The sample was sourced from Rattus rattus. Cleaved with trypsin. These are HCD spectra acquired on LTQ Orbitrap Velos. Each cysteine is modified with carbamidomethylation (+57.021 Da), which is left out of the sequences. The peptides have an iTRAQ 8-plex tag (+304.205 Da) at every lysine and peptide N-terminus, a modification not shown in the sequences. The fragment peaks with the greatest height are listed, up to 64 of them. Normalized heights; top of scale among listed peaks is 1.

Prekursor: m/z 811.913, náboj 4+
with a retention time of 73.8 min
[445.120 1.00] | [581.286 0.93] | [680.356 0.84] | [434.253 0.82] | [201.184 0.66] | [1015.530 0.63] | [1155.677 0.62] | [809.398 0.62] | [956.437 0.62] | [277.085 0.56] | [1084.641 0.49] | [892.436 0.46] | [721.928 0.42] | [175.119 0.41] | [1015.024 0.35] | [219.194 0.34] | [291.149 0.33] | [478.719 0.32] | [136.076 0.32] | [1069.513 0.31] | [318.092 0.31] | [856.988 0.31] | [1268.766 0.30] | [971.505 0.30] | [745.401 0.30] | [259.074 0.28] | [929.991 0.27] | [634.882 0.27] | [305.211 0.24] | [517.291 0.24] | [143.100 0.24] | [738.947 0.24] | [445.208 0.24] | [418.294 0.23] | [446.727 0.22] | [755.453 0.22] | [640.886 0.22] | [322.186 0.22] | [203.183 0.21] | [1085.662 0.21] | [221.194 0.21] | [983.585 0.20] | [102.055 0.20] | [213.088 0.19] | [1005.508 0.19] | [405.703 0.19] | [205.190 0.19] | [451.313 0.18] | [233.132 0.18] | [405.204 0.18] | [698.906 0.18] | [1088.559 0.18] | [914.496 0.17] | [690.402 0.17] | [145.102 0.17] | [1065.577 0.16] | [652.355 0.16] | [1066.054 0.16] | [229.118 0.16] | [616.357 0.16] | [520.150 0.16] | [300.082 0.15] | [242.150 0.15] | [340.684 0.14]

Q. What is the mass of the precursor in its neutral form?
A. The m/z less the proton mass (1.00728), all multiplied by 4, is 3243.623 Da.

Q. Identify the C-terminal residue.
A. Arginine, symbol R.

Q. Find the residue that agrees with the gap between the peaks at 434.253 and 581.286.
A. The gap equals 147.033 and corresponds to methionine (M) with oxidation, which has a residue mass of 147.035.

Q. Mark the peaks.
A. 175.119 is y1 +R | 322.186 is y2 +F | 983.585 is y5 +TQK | 1084.641 is y6 +T | 1155.677 is y7 +A | 1268.766 is y8 +L | 634.882 is y8^2+ | 698.906 is y9^2+ +Q | 755.453 is y10^2+ +L | 971.505 is y14^2+ | 1015.024 is y15^2+ +S | 1088.559 is y16^2+ +F | 434.253 is b1 +E | 581.286 is b2 +M[+15.9949] | 680.356 is b3 +V | 809.398 is b4 +E | 956.437 is b5 +M[+15.9949] | 1069.513 is b6 +L | 690.402 is y9-NH3^2+ | 517.291 is b2-CH4SO | 616.357 is b3-CH4SO | 745.401 is b4-CH4SO | 892.436 is b5-CH4SO | 1005.508 is b6-CH4SO | 652.355 is a3 | 229.118 is int(VE) | 242.150 is int(LQ) | 259.074 is int(EM[+15.9949]-H2O) | 277.085 is int(EM[+15.9949]) | 300.082 is int(SDD-H2O) | 318.092 is int(SDD) | 102.055 is imm E | 305.211 is intact tag | 1015.530 is y15^2+ isotope | 1085.662 is y6 isotope

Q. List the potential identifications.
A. EM[+15.9949]VEM[+15.9949]LFSDDSDLQLATTQKFR
Probability correct: 99%
Not ruled out: none close

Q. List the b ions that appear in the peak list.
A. b1, b2, b3, b4, b5 and b6.

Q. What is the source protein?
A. Importin subunit alpha (Kpna6, Q3KR98, Rattus norvegicus), residues 89 to 110.